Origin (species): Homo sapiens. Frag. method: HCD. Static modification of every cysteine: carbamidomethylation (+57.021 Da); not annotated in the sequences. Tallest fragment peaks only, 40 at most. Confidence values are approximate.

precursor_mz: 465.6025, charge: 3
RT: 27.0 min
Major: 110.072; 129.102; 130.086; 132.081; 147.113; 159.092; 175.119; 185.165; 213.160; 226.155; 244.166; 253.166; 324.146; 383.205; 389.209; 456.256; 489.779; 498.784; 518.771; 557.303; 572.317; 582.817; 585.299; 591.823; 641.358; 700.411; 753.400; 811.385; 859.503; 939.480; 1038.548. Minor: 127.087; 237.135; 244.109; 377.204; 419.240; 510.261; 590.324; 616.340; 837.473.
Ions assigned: 147.11 -> y1 | 244.17 -> y2 | 859.50 -> y7 | 498.78 -> y8(2+) | 591.82 -> y9(2+) | 641.36 -> y10(2+) | 213.16 -> b2 | 129.10 -> y1-18 | 130.09 -> y1-17 | 226.16 -> y2-18 | 489.78 -> y8-18(2+) | 582.82 -> y9-18(2+) | 185.17 -> a2 | 324.15 -> WH internal | 110.07 -> Imm-H | 159.09 -> Imm-W
Likeliest peptide: LVWHTRTEKPK
Estimated probability: 99%
Molecular formula: C64H103N19O16
Monoisotopic mass: 1393.7830 Da
Backbone bonds with an ion: 6 of 10
Species: Homo sapiens